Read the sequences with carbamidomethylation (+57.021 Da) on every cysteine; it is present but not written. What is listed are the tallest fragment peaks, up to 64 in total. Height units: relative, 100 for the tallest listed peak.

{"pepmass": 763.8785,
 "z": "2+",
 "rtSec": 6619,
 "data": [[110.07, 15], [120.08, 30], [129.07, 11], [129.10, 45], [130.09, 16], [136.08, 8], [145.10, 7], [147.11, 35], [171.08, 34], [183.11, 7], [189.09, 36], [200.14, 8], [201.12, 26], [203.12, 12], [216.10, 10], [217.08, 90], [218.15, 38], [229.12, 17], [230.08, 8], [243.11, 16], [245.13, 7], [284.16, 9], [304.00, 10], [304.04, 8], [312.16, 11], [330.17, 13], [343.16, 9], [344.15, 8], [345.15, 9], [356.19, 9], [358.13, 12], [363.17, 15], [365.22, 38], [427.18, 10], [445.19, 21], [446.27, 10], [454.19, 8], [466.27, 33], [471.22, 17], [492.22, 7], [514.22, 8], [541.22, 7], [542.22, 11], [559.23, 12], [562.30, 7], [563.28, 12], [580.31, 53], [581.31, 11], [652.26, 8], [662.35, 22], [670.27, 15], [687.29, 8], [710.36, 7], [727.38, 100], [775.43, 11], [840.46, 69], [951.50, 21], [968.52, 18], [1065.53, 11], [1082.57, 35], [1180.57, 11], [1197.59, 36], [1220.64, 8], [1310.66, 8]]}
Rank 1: TDLDNQLFNTFAK
Confidence: 0.99
Modifications: none
Calculated monoisotopic mass: 1525.7413 Da
Mass error: +0.8 ppm
Explained intensity: 80%
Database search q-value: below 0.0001
Species: Helicobacter cinaedi
Measured neutral mass: 1525.742 Da
Assignments:
| m/z | ion |
|---|---|
| 120.08 | immonium F |
| 129.10 | y1-H2O |
| 130.09 | y1-NH3 |
| 147.11 | y1 |
| 189.09 | a2 |
| 200.14 | y2-H2O |
| 201.12 | y2-NH3 |
| 216.10 | int. NT |
| 217.08 | b2 |
| 218.15 | y2 |
| 229.12 | int. DL |
| 230.08 | int. DN |
| 243.11 | int. NQ |
| 312.16 | b3-H2O |
| 330.17 | b3 |
| 343.16 | int. LDN |
| 344.15 | int. DLD |
| 356.19 | int. NQL |
| 358.13 | int. DNQ |
| 363.17 | int. FNT |
| 365.22 | y3 |
| 427.18 | b4-H2O |
| 445.19 | b4 |
| 466.27 | y4 |
| 471.22 | int. LDNQ |
| 541.22 | b5-H2O |
| 559.23 | b5 |
| 562.30 | y5-H2O |
| 563.28 | y5-NH3 |
| 580.31 | y5 |
| 670.27 | b6-NH3 |
| 687.29 | b6 |
| 710.36 | y6-NH3 |
| 727.38 | y6 |
| 840.46 | y7 |
| 951.50 | y8-NH3 |
| 968.52 | y8 |
| 1065.53 | y9-NH3 |
| 1082.57 | y9 |
| 1180.57 | y10-NH3 |
| 1197.59 | y10 |

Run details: The biological source of the sample is Helicobacter cinaedi CCUG 18818 = ATCC BAA-847. The digesting enzyme was trypsin. MS used: Q Exactive HF.